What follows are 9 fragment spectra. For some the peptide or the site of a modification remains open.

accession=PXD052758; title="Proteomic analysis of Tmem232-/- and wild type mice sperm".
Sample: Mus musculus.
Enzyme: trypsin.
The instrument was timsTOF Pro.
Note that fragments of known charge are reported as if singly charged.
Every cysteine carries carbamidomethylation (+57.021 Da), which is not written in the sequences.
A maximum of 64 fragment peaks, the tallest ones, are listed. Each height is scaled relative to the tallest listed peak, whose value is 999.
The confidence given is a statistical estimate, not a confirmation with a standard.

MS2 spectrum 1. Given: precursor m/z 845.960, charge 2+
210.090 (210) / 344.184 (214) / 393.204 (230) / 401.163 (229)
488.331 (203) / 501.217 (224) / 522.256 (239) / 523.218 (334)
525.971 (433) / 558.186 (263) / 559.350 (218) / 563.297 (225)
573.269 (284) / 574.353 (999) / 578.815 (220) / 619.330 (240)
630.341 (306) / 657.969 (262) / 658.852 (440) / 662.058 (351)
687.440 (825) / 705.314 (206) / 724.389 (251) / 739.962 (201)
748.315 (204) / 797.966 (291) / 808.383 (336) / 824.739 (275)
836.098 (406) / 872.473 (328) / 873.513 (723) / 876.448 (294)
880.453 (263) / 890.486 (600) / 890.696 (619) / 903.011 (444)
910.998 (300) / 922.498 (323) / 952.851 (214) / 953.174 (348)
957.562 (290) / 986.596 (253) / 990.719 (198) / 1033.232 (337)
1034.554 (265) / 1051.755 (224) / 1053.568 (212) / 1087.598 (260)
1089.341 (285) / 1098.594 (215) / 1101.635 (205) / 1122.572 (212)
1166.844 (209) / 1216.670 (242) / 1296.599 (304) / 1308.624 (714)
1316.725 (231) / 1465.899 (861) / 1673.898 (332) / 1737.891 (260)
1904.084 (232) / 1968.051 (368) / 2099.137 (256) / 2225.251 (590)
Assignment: IFNTNN(deam)LWISLGAVK 0.75 / IFNTN(deam)NLWISLGAVK 0.10
These differ only in where the modification sits.
Explained peaks (top candidate):
210.090 (210) = ? / 344.184 (214) = ? / 393.204 (230) = ? / 401.163 (229) = ?
488.331 (203) = ? / 501.217 (224) = ? / 522.256 (239) = ? / 523.218 (334) = ?
525.971 (433) = ? / 558.186 (263) = ? / 559.350 (218) = ? / 563.297 (225) = ?
573.269 (284) = b_5-NH3 / 574.353 (999) = y_6 / 578.815 (220) = ? / 619.330 (240) = ?
630.341 (306) = ? / 657.969 (262) = ? / 658.852 (440) = y_12++ / 662.058 (351) = ?
687.440 (825) = y_7 / 705.314 (206) = b_6 / 724.389 (251) = ? / 739.962 (201) = ?
748.315 (204) = ? / 797.966 (291) = ? / 808.383 (336) = ? / 824.739 (275) = ?
836.098 (406) = ? / 872.473 (328) = ? / 873.513 (723) = y_8 / 876.448 (294) = ?
880.453 (263) = ? / 890.486 (600) = ? / 890.696 (619) = ? / 903.011 (444) = ?
910.998 (300) = ? / 922.498 (323) = ? / 952.851 (214) = ? / 953.174 (348) = ?
957.562 (290) = ? / 986.596 (253) = y_9 / 990.719 (198) = ? / 1033.232 (337) = ?
1034.554 (265) = ? / 1051.755 (224) = ? / 1053.568 (212) = ? / 1087.598 (260) = ?
1089.341 (285) = ? / 1098.594 (215) = ? / 1101.635 (205) = y_10 / 1122.572 (212) = ?
1166.844 (209) = ? / 1216.670 (242) = ? / 1296.599 (304) = ? / 1308.624 (714) = ?
1316.725 (231) = y_12 / 1465.899 (861) = ? / 1673.898 (332) = ? / 1737.891 (260) = ?
1904.084 (232) = ? / 1968.051 (368) = ? / 2099.137 (256) = ? / 2225.251 (590) = ?

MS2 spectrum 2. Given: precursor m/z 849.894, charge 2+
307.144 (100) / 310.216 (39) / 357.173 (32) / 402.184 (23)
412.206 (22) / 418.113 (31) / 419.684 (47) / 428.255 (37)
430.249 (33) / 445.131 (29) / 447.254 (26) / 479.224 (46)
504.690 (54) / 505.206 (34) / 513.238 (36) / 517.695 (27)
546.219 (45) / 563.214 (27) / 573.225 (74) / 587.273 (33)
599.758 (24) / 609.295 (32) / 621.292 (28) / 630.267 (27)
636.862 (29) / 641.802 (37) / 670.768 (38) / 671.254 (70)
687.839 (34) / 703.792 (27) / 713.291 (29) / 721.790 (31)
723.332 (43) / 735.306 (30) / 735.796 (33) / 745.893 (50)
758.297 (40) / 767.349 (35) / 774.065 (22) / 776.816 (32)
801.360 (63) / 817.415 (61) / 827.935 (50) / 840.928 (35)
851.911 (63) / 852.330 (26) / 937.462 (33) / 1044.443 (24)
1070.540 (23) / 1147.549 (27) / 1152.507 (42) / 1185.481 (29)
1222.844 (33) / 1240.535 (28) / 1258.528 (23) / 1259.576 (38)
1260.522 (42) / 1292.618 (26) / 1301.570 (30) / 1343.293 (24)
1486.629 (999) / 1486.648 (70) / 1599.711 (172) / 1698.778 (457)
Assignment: VLPMNTGVEAGETACK and a sodium ion in place of a proton (+21.982 Da), position not fixed by the fragments 0.40
Explained peaks:
307.144 (100) = y_2 / 310.216 (39) = b_3 / 357.173 (32) = ? / 402.184 (23) = ?
412.206 (22) = ? / 418.113 (31) = ? / 419.684 (47) = ? / 428.255 (37) = ?
430.249 (33) = ? / 445.131 (29) = ? / 447.254 (26) = ? / 479.224 (46) = y_4
504.690 (54) = ? / 505.206 (34) = ? / 513.238 (36) = ? / 517.695 (27) = ?
546.219 (45) = ? / 563.214 (27) = ? / 573.225 (74) = ? / 587.273 (33) = ?
599.758 (24) = ? / 609.295 (32) = ? / 621.292 (28) = ? / 630.267 (27) = ?
636.862 (29) = ? / 641.802 (37) = ? / 670.768 (38) = ? / 671.254 (70) = ?
687.839 (34) = ? / 703.792 (27) = ? / 713.291 (29) = ? / 721.790 (31) = ?
723.332 (43) = ? / 735.306 (30) = y_14-NH3++ / 735.796 (33) = ? / 745.893 (50) = ?
758.297 (40) = y_7 / 767.349 (35) = ? / 774.065 (22) = ? / 776.816 (32) = ?
801.360 (63) = ? / 817.415 (61) = ? / 827.935 (50) = ? / 840.928 (35) = ?
851.911 (63) = ? / 852.330 (26) = ? / 937.462 (33) = ? / 1044.443 (24) = ?
1070.540 (23) = ? / 1147.549 (27) = ? / 1152.507 (42) = ? / 1185.481 (29) = ?
1222.844 (33) = ? / 1240.535 (28) = y_12-H2O / 1258.528 (23) = y_12 / 1259.576 (38) = ?
1260.522 (42) = ? / 1292.618 (26) = ? / 1301.570 (30) = ? / 1343.293 (24) = ?
1486.629 (999) = y_14 / 1486.648 (70) = ? / 1599.711 (172) = y_15 / 1698.778 (457) = parent

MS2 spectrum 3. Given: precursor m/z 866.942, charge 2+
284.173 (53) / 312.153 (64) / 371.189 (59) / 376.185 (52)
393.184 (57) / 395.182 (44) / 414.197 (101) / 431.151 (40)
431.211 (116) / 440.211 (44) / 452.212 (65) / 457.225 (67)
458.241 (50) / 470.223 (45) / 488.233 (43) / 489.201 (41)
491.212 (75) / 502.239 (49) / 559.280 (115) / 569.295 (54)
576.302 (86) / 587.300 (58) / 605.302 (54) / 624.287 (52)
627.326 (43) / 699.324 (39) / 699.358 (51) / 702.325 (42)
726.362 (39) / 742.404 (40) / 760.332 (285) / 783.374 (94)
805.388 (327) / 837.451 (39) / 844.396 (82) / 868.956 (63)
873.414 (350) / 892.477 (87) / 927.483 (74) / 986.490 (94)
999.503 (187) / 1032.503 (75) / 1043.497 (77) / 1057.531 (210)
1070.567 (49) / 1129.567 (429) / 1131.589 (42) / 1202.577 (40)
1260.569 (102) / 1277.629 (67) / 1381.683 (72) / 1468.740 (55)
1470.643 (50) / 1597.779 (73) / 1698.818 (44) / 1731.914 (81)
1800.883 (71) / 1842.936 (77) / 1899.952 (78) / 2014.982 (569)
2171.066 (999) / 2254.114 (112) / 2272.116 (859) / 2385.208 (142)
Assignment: no peptide assigned

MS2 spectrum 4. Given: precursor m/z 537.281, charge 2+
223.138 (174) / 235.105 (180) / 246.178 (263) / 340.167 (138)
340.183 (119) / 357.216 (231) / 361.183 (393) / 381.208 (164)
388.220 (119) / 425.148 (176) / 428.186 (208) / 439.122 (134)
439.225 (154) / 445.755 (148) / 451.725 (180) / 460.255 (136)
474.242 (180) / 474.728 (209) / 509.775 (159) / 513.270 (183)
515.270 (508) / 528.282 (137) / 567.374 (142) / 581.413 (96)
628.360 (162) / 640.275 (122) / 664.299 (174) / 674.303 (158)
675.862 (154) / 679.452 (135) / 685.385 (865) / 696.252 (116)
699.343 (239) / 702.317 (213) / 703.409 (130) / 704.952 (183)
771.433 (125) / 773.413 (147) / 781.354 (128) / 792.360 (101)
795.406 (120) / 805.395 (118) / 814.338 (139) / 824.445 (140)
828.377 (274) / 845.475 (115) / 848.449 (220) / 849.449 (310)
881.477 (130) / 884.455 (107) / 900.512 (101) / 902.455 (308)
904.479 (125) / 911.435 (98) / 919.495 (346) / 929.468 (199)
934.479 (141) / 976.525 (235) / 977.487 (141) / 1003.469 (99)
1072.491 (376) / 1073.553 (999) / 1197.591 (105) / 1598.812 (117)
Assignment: GPAYGLSAE(-h2o)VK 0.70 / GPAYGLS(-h2o)AEVK 0.20
These differ only in where the modification sits.
From protein: Calponin-1 (Cnn1, Q08091) | Taxon: Mus musculus
Explained peaks (top candidate):
223.138 (174) = ? / 235.105 (180) = ? / 246.178 (263) = y_2 / 340.167 (138) = ?
340.183 (119) = y_3-NH3 / 357.216 (231) = y_3 / 361.183 (393) = ? / 381.208 (164) = ?
388.220 (119) = ? / 425.148 (176) = ? / 428.186 (208) = b_5-H2O / 439.122 (134) = ?
439.225 (154) = ? / 445.755 (148) = ? / 451.725 (180) = ? / 460.255 (136) = y_9++
474.242 (180) = ? / 474.728 (209) = ? / 509.775 (159) = ? / 513.270 (183) = ?
515.270 (508) = ? / 528.282 (137) = parent-H2O++ / 567.374 (142) = ? / 581.413 (96) = ?
628.360 (162) = y_6 / 640.275 (122) = ? / 664.299 (174) = ? / 674.303 (158) = ?
675.862 (154) = ? / 679.452 (135) = ? / 685.385 (865) = y_7 / 696.252 (116) = ?
699.343 (239) = b_8-H2O / 702.317 (213) = ? / 703.409 (130) = ? / 704.952 (183) = ?
771.433 (125) = ? / 773.413 (147) = ? / 781.354 (128) = ? / 792.360 (101) = ?
795.406 (120) = ? / 805.395 (118) = ? / 814.338 (139) = ? / 824.445 (140) = ?
828.377 (274) = b_9 / 845.475 (115) = ? / 848.449 (220) = y_8 / 849.449 (310) = ?
881.477 (130) = ? / 884.455 (107) = ? / 900.512 (101) = ? / 902.455 (308) = y_9-NH3
904.479 (125) = ? / 911.435 (98) = ? / 919.495 (346) = y_9 / 929.468 (199) = ?
934.479 (141) = ? / 976.525 (235) = ? / 977.487 (141) = ? / 1003.469 (99) = ?
1072.491 (376) = ? / 1073.553 (999) = parent / 1197.591 (105) = ? / 1598.812 (117) = ?

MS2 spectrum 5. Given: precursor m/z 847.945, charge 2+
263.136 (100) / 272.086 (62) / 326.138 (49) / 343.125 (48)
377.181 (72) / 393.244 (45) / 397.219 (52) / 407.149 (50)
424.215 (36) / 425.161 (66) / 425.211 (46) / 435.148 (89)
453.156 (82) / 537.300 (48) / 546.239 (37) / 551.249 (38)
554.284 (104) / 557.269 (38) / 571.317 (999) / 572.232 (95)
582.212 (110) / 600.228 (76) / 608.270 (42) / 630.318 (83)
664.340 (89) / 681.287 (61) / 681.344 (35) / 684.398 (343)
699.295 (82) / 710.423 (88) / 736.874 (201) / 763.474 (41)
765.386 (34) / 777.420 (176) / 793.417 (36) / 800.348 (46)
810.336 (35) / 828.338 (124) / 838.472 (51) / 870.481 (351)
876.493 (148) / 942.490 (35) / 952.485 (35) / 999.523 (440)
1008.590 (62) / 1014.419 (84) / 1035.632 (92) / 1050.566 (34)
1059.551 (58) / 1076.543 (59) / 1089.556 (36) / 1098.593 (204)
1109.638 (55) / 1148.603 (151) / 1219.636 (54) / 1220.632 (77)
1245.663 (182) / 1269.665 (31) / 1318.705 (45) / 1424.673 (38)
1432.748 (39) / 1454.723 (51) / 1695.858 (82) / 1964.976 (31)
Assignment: HQGIDILVSNAAVNPF 0.99
PTMs: none | Matched intensity: 16% | Bonds covered: 8 of 15 | From protein: Dehydrogenase/reductase SDR family member 4 (Dhrs4, Q99LB2) | Taxon: Mus musculus
Explained peaks:
263.136 (100) = y_2 / 272.086 (62) = ? / 326.138 (49) = ? / 343.125 (48) = ?
377.181 (72) = y_3 / 393.244 (45) = ? / 397.219 (52) = ? / 407.149 (50) = ?
424.215 (36) = ? / 425.161 (66) = ? / 425.211 (46) = ? / 435.148 (89) = ?
453.156 (82) = ? / 537.300 (48) = ? / 546.239 (37) = ? / 551.249 (38) = b_5
554.284 (104) = ? / 557.269 (38) = ? / 571.317 (999) = ? / 572.232 (95) = ?
582.212 (110) = ? / 600.228 (76) = ? / 608.270 (42) = ? / 630.318 (83) = ?
664.340 (89) = b_6 / 681.287 (61) = ? / 681.344 (35) = ? / 684.398 (343) = ?
699.295 (82) = ? / 710.423 (88) = ? / 736.874 (201) = ? / 763.474 (41) = ?
765.386 (34) = ? / 777.420 (176) = b_7 / 793.417 (36) = ? / 800.348 (46) = ?
810.336 (35) = ? / 828.338 (124) = ? / 838.472 (51) = ? / 870.481 (351) = ?
876.493 (148) = b_8 / 942.490 (35) = ? / 952.485 (35) = ? / 999.523 (440) = ?
1008.590 (62) = ? / 1014.419 (84) = ? / 1035.632 (92) = ? / 1050.566 (34) = ?
1059.551 (58) = b_10-H2O / 1076.543 (59) = ? / 1089.556 (36) = ? / 1098.593 (204) = ?
1109.638 (55) = ? / 1148.603 (151) = b_11 / 1219.636 (54) = b_12 / 1220.632 (77) = b_12 iso1
1245.663 (182) = ? / 1269.665 (31) = ? / 1318.705 (45) = b_13 / 1424.673 (38) = ?
1432.748 (39) = b_14 / 1454.723 (51) = ? / 1695.858 (82) = ? / 1964.976 (31) = ?

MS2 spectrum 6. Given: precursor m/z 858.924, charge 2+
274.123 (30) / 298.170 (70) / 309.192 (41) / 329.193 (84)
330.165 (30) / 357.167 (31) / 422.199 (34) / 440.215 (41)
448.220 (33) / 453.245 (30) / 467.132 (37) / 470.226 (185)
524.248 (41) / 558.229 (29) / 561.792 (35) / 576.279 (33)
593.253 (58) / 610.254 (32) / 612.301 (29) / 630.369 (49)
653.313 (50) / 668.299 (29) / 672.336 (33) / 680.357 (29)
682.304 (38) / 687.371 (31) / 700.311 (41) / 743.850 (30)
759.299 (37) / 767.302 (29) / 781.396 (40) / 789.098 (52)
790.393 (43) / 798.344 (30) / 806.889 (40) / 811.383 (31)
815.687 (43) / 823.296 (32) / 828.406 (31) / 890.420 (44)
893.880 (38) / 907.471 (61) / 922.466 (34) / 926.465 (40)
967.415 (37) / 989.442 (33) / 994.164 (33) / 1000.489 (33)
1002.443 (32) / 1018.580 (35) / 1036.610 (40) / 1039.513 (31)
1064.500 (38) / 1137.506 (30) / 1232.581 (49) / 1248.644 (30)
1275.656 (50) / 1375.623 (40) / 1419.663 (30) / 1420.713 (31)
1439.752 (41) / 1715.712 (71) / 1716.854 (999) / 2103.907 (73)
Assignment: PTVGDPIDEYTTVPGR 0.75
Explained peaks:
274.123 (30) = ? / 298.170 (70) = ? / 309.192 (41) = ? / 329.193 (84) = y_3
330.165 (30) = ? / 357.167 (31) = ? / 422.199 (34) = ? / 440.215 (41) = ?
448.220 (33) = ? / 453.245 (30) = ? / 467.132 (37) = ? / 470.226 (185) = b_5
524.248 (41) = ? / 558.229 (29) = ? / 561.792 (35) = ? / 576.279 (33) = ?
593.253 (58) = ? / 610.254 (32) = ? / 612.301 (29) = ? / 630.369 (49) = y_6
653.313 (50) = ? / 668.299 (29) = ? / 672.336 (33) = ? / 680.357 (29) = b_7
682.304 (38) = ? / 687.371 (31) = ? / 700.311 (41) = ? / 743.850 (30) = ?
759.299 (37) = ? / 767.302 (29) = ? / 781.396 (40) = ? / 789.098 (52) = ?
790.393 (43) = ? / 798.344 (30) = ? / 806.889 (40) = ? / 811.383 (31) = ?
815.687 (43) = ? / 823.296 (32) = ? / 828.406 (31) = ? / 890.420 (44) = ?
893.880 (38) = ? / 907.471 (61) = ? / 922.466 (34) = y_8 / 926.465 (40) = ?
967.415 (37) = ? / 989.442 (33) = ? / 994.164 (33) = ? / 1000.489 (33) = ?
1002.443 (32) = ? / 1018.580 (35) = ? / 1036.610 (40) = ? / 1039.513 (31) = ?
1064.500 (38) = ? / 1137.506 (30) = ? / 1232.581 (49) = ? / 1248.644 (30) = ?
1275.656 (50) = ? / 1375.623 (40) = ? / 1419.663 (30) = y_13 / 1420.713 (31) = ?
1439.752 (41) = ? / 1715.712 (71) = ? / 1716.854 (999) = parent / 2103.907 (73) = ?

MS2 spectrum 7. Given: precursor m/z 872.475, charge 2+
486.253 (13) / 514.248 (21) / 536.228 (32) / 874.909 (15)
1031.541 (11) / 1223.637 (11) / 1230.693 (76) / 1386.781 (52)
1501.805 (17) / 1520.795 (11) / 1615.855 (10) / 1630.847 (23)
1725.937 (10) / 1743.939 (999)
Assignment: unassigned

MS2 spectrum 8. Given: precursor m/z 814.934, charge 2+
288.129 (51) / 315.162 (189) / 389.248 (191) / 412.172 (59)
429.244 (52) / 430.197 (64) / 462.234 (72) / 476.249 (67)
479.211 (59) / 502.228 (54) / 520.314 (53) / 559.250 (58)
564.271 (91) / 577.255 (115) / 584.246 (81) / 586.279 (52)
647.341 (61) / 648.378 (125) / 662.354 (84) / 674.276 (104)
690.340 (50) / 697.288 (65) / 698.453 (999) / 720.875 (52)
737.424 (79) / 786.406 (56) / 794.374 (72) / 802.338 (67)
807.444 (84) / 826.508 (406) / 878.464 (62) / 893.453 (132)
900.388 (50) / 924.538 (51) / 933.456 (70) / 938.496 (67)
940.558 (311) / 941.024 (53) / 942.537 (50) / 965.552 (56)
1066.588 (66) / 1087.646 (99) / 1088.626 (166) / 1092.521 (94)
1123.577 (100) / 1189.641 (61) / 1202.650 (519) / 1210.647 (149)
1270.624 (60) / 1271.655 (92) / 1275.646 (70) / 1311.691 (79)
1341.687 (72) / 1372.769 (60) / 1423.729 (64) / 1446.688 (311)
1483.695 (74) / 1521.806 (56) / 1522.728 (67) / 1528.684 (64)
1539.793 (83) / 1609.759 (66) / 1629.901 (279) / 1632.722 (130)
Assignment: VAFTGSTEVGHLIQVA 0.90
PTMs: none | Matched intensity: 11% | Bonds covered: 8 of 15 | From protein: Aldehyde dehydrogenase, mitochondrial (Aldh2, P47738) | Taxon: Mus musculus
Explained peaks:
288.129 (51) = ? / 315.162 (189) = ? / 389.248 (191) = ? / 412.172 (59) = ?
429.244 (52) = ? / 430.197 (64) = ? / 462.234 (72) = ? / 476.249 (67) = b_5
479.211 (59) = ? / 502.228 (54) = ? / 520.314 (53) = ? / 559.250 (58) = ?
564.271 (91) = ? / 577.255 (115) = ? / 584.246 (81) = ? / 586.279 (52) = ?
647.341 (61) = y_13-H2O++ / 648.378 (125) = ? / 662.354 (84) = ? / 674.276 (104) = ?
690.340 (50) = ? / 697.288 (65) = ? / 698.453 (999) = ? / 720.875 (52) = b_14++
737.424 (79) = y_7 / 786.406 (56) = ? / 794.374 (72) = ? / 802.338 (67) = ?
807.444 (84) = ? / 826.508 (406) = ? / 878.464 (62) = ? / 893.453 (132) = ?
900.388 (50) = ? / 924.538 (51) = ? / 933.456 (70) = ? / 938.496 (67) = ?
940.558 (311) = ? / 941.024 (53) = ? / 942.537 (50) = ? / 965.552 (56) = y_9
1066.588 (66) = y_10 / 1087.646 (99) = ? / 1088.626 (166) = ? / 1092.521 (94) = ?
1123.577 (100) = ? / 1189.641 (61) = ? / 1202.650 (519) = ? / 1210.647 (149) = y_12
1270.624 (60) = ? / 1271.655 (92) = ? / 1275.646 (70) = ? / 1311.691 (79) = y_13
1341.687 (72) = ? / 1372.769 (60) = ? / 1423.729 (64) = b_14-NH3 / 1446.688 (311) = ?
1483.695 (74) = ? / 1521.806 (56) = b_15-H2O / 1522.728 (67) = ? / 1528.684 (64) = ?
1539.793 (83) = b_15 / 1609.759 (66) = ? / 1629.901 (279) = ? / 1632.722 (130) = ?

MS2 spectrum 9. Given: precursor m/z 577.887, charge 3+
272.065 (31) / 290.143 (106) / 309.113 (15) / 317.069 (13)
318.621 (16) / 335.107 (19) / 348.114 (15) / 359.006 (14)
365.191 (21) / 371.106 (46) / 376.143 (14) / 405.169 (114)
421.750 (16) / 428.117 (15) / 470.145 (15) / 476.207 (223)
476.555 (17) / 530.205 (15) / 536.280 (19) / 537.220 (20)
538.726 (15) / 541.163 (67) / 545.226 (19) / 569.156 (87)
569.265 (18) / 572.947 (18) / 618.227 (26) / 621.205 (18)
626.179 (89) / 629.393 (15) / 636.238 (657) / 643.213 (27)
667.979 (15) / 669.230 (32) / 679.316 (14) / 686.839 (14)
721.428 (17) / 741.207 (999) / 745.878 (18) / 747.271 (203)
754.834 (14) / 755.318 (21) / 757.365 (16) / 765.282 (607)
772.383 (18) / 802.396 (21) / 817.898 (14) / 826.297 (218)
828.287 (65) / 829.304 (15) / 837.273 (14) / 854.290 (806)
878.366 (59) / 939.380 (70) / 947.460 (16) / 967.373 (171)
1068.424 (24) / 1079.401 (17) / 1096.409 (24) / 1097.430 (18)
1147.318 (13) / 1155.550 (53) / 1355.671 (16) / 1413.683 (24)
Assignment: (pyro)-ECCHGDLLECADDR 0.75
Explained peaks:
272.065 (31) = b_2 / 290.143 (106) = y_2 / 309.113 (15) = ? / 317.069 (13) = ?
318.621 (16) = y_5++ / 335.107 (19) = ? / 348.114 (15) = ? / 359.006 (14) = ?
365.191 (21) = ? / 371.106 (46) = b_6++ / 376.143 (14) = ? / 405.169 (114) = y_3
421.750 (16) = ? / 428.117 (15) = ? / 470.145 (15) = int CHGD / 476.207 (223) = y_4
476.555 (17) = ? / 530.205 (15) = ? / 536.280 (19) = ? / 537.220 (20) = ?
538.726 (15) = ? / 541.163 (67) = a_4 / 545.226 (19) = y_9-NH3++ / 569.156 (87) = b_4
569.265 (18) = ? / 572.947 (18) = ? / 618.227 (26) = y_5-H2O / 621.205 (18) = ?
626.179 (89) = b_5 / 629.393 (15) = ? / 636.238 (657) = y_5 / 643.213 (27) = ?
667.979 (15) = ? / 669.230 (32) = ? / 679.316 (14) = ? / 686.839 (14) = ?
721.428 (17) = ? / 741.207 (999) = b_6 / 745.878 (18) = ? / 747.271 (203) = y_6-H2O
754.834 (14) = ? / 755.318 (21) = ? / 757.365 (16) = ? / 765.282 (607) = y_6
772.383 (18) = ? / 802.396 (21) = ? / 817.898 (14) = ? / 826.297 (218) = a_7
828.287 (65) = ? / 829.304 (15) = ? / 837.273 (14) = ? / 854.290 (806) = b_7
878.366 (59) = y_7 / 939.380 (70) = a_8 / 947.460 (16) = ? / 967.373 (171) = b_8
1068.424 (24) = a_9 / 1079.401 (17) = ? / 1096.409 (24) = b_9 / 1097.430 (18) = ?
1147.318 (13) = ? / 1155.550 (53) = ? / 1355.671 (16) = ? / 1413.683 (24) = ?